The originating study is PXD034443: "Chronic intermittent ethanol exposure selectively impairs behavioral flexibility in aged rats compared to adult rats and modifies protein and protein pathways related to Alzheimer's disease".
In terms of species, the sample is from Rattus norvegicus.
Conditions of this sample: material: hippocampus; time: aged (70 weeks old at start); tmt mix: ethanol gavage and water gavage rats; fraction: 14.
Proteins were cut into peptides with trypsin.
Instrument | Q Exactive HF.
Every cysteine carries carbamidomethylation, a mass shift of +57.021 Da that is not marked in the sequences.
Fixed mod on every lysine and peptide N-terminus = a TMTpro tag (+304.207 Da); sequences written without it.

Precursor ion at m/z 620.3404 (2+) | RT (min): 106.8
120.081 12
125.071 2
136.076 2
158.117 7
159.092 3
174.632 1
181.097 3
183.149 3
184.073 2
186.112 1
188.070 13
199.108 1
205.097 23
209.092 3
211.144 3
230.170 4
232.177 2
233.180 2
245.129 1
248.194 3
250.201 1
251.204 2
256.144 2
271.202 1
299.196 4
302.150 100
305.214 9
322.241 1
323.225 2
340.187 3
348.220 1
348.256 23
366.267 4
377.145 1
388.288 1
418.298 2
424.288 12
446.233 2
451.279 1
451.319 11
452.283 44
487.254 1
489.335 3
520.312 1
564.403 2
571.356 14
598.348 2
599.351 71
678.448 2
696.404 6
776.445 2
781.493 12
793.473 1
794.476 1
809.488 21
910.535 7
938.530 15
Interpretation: FFPLEPW
Posterior probability: 98%
Mods: only the fixed ones; Mass error: +0.2 ppm; Share of listed intensity explained: 75%; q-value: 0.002; Protein: D-dopachrome decarboxylase (Ddt, P80254); Order not shown by the fragments: none
What each peak is: F immonium = 120.08, W immonium = 159.09, internal-PL-CO = 183.15, y1 = 205.10, internal-PL = 211.14, internal-FP = 245.13, y2 = 302.15, cleaved tag = 305.21, internal-PLE = 340.19, a1 = 424.29, b1 = 452.28, internal-FPLE = 487.25, a2 = 571.36, b2 = 599.35, b3 = 696.40, a4 = 781.49, b4 = 809.49, a5 = 910.54, b5 = 938.53